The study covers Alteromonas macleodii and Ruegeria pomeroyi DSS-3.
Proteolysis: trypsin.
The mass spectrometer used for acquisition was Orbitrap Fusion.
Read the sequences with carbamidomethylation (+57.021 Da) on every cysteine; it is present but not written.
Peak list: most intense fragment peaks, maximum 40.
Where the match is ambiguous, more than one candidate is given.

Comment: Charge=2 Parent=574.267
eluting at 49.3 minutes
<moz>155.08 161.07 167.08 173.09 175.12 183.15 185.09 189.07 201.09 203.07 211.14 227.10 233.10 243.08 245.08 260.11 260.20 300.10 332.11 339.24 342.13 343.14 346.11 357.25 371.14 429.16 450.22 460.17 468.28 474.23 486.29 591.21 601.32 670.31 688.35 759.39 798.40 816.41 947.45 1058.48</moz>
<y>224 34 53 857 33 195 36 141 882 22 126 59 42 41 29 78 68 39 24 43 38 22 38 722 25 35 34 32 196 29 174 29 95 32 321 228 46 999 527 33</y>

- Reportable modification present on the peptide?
  No, none to report.

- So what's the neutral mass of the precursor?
  The m/z less the proton mass (1.00728), all multiplied by 2, is 1146.519 Da.

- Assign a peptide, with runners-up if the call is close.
  AEMGASDEPIK
Probability correct: 99%

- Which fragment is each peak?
  161.07  internal MG-CO
173.09  a2
183.15  internal PI-CO
189.07  internal MG
201.09  b2
203.07  internal SD
211.14  internal PI
227.10  internal EP
245.08  internal DE
260.11  internal MGA
260.20  y2
332.11  internal SDE
339.24  y3-H2O
342.13  internal DEP
357.25  y3
371.14  b4-H2O
429.16  internal SDEP
468.28  y4-H2O
474.23  y9++
486.29  y4
601.32  y5
688.35  y6
759.39  y7
798.40  y8-H2O
816.41  y8
947.45  y9
1058.48  y10-H2O

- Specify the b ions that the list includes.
  b2.